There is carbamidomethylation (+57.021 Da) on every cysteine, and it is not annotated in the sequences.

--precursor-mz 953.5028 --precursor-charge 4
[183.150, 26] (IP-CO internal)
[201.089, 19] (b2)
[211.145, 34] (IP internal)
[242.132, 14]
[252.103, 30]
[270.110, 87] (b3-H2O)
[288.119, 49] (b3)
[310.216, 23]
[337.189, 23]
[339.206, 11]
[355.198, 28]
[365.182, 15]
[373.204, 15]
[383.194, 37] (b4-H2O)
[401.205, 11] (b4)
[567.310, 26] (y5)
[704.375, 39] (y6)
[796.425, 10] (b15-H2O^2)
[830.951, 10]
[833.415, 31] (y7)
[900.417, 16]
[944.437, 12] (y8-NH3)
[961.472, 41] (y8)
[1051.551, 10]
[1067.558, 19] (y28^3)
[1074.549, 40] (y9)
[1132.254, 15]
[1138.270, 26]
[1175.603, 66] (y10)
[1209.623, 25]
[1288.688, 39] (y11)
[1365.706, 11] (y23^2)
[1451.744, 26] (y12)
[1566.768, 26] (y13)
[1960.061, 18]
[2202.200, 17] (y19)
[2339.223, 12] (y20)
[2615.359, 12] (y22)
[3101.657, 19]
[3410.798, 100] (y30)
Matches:
* EASIPIVNGLSDLYHPIQILADYLTLQEHYGSLK	confident
Mods: none
Chemical formula: C175H272N42O53
Bonds covered: 17 of 33
Neutral mass: 3809.982 Da
Stretches of unproven order: E1-A2, P5-I6, V7-S11, L13-Y14, P16-A21, Y30-K34

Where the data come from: Proteolysis was carried out with trypsin.